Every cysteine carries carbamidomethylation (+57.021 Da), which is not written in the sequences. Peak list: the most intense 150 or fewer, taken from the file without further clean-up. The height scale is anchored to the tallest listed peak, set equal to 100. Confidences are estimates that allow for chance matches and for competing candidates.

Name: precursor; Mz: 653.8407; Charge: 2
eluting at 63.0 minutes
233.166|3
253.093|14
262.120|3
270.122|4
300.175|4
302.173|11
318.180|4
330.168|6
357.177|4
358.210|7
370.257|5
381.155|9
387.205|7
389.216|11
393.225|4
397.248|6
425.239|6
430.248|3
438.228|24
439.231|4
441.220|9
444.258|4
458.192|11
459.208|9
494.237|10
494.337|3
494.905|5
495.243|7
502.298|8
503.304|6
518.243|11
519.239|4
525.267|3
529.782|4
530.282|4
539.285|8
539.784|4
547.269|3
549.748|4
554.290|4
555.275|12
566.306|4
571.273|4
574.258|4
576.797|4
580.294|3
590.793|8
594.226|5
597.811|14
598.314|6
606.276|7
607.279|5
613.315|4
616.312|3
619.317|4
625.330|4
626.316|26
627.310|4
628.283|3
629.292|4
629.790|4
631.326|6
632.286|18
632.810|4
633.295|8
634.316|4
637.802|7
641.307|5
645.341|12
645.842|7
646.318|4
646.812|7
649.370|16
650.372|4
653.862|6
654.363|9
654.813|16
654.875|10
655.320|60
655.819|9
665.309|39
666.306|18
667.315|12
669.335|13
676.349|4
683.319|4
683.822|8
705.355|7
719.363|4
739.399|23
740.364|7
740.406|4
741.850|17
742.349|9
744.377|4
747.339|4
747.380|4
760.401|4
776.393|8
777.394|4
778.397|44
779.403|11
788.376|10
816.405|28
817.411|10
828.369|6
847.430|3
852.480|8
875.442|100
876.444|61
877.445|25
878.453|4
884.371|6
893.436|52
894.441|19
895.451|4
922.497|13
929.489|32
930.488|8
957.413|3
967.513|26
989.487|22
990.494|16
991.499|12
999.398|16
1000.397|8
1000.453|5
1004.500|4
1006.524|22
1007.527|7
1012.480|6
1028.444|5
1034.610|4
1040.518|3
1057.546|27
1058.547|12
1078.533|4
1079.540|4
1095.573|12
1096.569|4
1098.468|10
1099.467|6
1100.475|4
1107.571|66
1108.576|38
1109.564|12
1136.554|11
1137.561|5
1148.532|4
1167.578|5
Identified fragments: 300.18 is b3-H2O, 318.18 is b3, 358.21 is y3, 438.23 is y7++, 518.24 is y4, 625.33 is y10++, 632.29 is internal PIFCN, 633.30 is internal PIFCN 13C, 665.31 is y5, 666.31 is y5 13C, 667.32 is y5 13C2, 778.40 is y6, 779.40 is y6 13C, 875.44 is y7, 876.44 is y7 13C, 877.45 is y7 13C2, 878.45 is y7 13C3, 989.49 is y8, 990.49 is y8 13C, 991.50 is y8 13C2, 1136.55 is y9, 1137.56 is y9 13C
ID: GIFNPIFCNPK, probability 99%
Elemental formula: C61H91N15O15S
Precursor mass error: +9.8 ppm
Intensity explained: 28%
Backbone bonds with an ion: 8 of 10

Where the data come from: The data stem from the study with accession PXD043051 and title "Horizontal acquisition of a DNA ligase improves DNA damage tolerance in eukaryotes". Source species: Adineta vaga. Sample details: material: whole animal soluble protein extract. Protein digestion was performed with trypsin. Instrument | timsTOF Pro.